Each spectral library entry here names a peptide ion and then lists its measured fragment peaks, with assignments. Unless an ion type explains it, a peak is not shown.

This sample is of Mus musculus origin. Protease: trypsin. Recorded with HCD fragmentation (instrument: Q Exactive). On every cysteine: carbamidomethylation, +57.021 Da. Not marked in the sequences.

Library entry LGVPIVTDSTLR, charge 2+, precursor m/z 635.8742
183.149|1.000 (internal PI-CO) / 791.426|0.938 (y7) / 211.144|0.755 (internal PI) / 1001.562|0.742 (y9) /
501.285|0.708 (y9++) / 692.356|0.453 (y6) / 171.113|0.228 (b2) / 904.510|0.194 (y8) /
476.283|0.171 (y4) / 310.212|0.155 (internal VPI) / 187.144|0.115 (internal TL-CO) / 591.309|0.109 (y5) /
175.119|0.092 (y1) / 270.181|0.086 (b3) / 197.128|0.038 (internal VP) / 215.139|0.036 (internal TL) /
1157.653|0.031 (y11) / 492.280|0.030 (y9-H2O++) / 411.261|0.029 (internal PIVT) / 367.233|0.028 (b4) /
526.289|0.026 (internal PIVTD) / 773.414|0.024 (y7-H2O) / 169.134|0.023 (internal VP-CO) / 480.318|0.023 (b5) /
550.819|0.023 (y10++) / 143.118|0.022 (a2) / 339.240|0.021 (a4) / 452.325|0.021 (a5) /
288.203|0.018 (y2) / 201.124|0.016 (internal VT) / 984.539|0.016 (y9-NH3) / 185.165|0.016 (internal IV-CO) /
213.159|0.015 (internal IV)
Probability correct: 99%

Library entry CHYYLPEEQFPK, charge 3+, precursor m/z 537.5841
461.161|1.000 (b3) / 624.224|0.836 (b4) / 298.098|0.818 (b2) / 437.719|0.777 (y7++) /
874.433|0.563 (y7) / 244.166|0.510 (y2) / 777.380|0.408 (y6) / 120.081|0.390 (Imm-F) /
129.102|0.350 (y1-H2O) / 737.310|0.337 (b5) / 136.076|0.327 (Imm-Y) / 648.339|0.314 (y5) /
227.103|0.290 (internal PE) / 147.113|0.288 (y1) / 199.108|0.283 (internal PE-CO) / 631.276|0.204 (internal PEEQF) /
130.086|0.170 (y1-NH3) / 391.236|0.166 (y3) / 428.713|0.159 (y7-H2O++) / 356.147|0.154 (internal PEE) /
484.204|0.146 (internal PEEQ) / 596.228|0.146 (a4) / 226.156|0.123 (y2-H2O) / 709.317|0.100 (a5) /
387.153|0.093 (internal EEQ)
Probability correct: 99%